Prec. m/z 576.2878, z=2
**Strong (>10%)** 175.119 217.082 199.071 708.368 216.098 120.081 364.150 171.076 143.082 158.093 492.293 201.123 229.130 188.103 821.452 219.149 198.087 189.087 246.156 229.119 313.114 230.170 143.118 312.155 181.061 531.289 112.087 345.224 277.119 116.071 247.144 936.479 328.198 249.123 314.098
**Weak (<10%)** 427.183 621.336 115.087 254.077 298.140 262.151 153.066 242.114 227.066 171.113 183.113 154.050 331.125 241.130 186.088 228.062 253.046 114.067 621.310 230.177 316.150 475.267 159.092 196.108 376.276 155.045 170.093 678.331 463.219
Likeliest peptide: NTDISEFVAR
Chance of being right: 0.99
Modifications: none | Chemical formula: C49H78N14O18 | Monoisotopic mass: 1150.5619 Da | Precursor mass error: -0.7 ppm | Share of listed intensity explained: 75% | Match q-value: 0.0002 | Taxon: Drosophila melanogaster | Neutral mass: 1150.561 Da
Peaks accounted for: y1 at 175.119, internal-TD at 217.082, b2-NH3 at 199.071, y6 at 708.368, b2 at 216.098, imm. F at 120.081, internal-SEF at 364.150, y1-NH3 at 158.093, y4 at 492.293, internal-IS at 201.123, y2-NH3 at 229.130, a2 at 188.103, y7 at 821.452, internal-FV-CO at 219.149, b2-H2O at 198.087, internal-TD-CO at 189.087, y2 at 246.156, internal-DI at 229.119, b3-H2O at 313.114, internal-VA-CO at 143.118, imm. R-NH3 at 112.087, y3 at 345.224, internal-EF at 277.119, internal-FV at 247.144, y8 at 936.479, y3-NH3 at 328.198, internal-EF-CO at 249.123, b3-NH3 at 314.098, b4-NH3 at 427.183, y5 at 621.336, internal-DIS-H2O at 298.140, internal-VA at 171.113, internal-IS-H2O at 183.113, b3 at 331.125, internal-DIS at 316.150, y4-NH3 at 475.267, internal-SEFV at 463.219

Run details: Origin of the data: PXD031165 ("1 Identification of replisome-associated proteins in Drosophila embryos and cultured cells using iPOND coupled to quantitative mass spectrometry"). Biological source: Drosophila melanogaster. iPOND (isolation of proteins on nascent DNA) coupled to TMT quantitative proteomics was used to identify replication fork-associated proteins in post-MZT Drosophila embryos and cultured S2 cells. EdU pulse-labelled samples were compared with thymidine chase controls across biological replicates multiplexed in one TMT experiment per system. Conditions of this sample: material: whole embryos; time: 3-5 h after egg laying (post-MZT); extract: iPOND streptavidin pull-down of EdU-labelled nascent chromatin; multiplexed conditions: EdU pulse and thymidine chase replicates. Proteins were cut into peptides with trypsin. Fragmentation = HCD.